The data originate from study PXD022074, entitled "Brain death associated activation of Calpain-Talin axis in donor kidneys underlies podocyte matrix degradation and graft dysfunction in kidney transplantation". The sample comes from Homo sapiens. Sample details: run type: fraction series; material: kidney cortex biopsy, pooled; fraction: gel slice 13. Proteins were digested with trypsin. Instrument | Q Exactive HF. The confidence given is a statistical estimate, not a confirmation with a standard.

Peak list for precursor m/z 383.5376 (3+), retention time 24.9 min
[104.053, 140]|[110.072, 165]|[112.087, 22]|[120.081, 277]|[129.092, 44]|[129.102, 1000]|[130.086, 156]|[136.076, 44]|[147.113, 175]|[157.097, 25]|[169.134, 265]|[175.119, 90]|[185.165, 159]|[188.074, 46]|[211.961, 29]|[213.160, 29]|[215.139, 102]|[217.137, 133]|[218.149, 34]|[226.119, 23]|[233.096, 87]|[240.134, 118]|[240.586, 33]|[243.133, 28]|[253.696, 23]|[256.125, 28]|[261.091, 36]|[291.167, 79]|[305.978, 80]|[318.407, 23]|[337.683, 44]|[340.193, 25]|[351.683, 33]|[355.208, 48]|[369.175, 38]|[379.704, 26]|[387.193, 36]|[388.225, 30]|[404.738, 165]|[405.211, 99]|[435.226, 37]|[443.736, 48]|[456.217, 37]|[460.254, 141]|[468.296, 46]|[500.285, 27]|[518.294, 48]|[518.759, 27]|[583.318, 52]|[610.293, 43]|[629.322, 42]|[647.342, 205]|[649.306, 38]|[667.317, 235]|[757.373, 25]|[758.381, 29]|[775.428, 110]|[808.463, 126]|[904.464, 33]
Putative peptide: LMEKEINGSK (secure)
Molecular formula: C48H85N13O17S; Calculated monoisotopic mass: 1147.5907 Da; Share of listed intensity explained: 44%; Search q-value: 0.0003; From protein: Atlastin-3 (ATL3, Q6DD88); Location: 306-315; Protein's organism: Homo sapiens; Residues whose order the peaks leave open: L1-M2, G8-S9
Annotation: 147.113 (y1), 291.167 (y3), 405.211 (y4), 518.294 (y5), 647.342 (y6), 775.428 (y7), 388.225 (y7^2), 904.464 (y8), 129.102 (y1-H2O), 130.086 (y1-NH3), 387.193 (y4-H2O), 500.285 (y5-H2O), 629.322 (y6-H2O), 379.704 (y7-NH3^2), 443.736 (y8-H2O^2), 217.137 (a2), 104.053 (M immonium)